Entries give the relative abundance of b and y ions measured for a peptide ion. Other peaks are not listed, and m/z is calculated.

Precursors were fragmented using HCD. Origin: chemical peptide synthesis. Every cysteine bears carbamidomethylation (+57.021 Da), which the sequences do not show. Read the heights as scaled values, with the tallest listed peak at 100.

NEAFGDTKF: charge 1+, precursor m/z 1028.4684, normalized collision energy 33
244.093 92 b2
294.181 32 y2
315.130 100 b3
395.229 41 y3
462.198 13 b4
510.256 14 y4
519.220 4 b5
567.277 36 y5
634.247 14 b6
714.346 34 y6
735.294 13 b7
785.383 31 y7
863.389 6 b8
914.425 4 y8

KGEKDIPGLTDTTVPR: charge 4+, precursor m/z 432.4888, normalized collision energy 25
136.589 5 y2^2
175.119 12 y1
186.124 2 b2
236.648 2 y4^2
272.172 100 y2
279.648 2 b5^2
287.171 3 y5^2
315.166 1 b3
336.190 10 b6^2
347.198 2 b10^3
371.240 42 y3
384.716 2 b7^2
413.227 11 b8^2
419.222 8 b12^3
443.261 3 b4
469.769 16 b9^2
472.288 39 y4
520.293 12 b10^2
558.288 5 b5
573.336 10 y5
577.806 42 b11^2
628.330 12 b12^2
671.372 16 b6
678.854 9 b13^2
688.362 4 y6
771.412 2 y14^2
825.446 2 b8
938.531 4 b9
1039.578 1 b10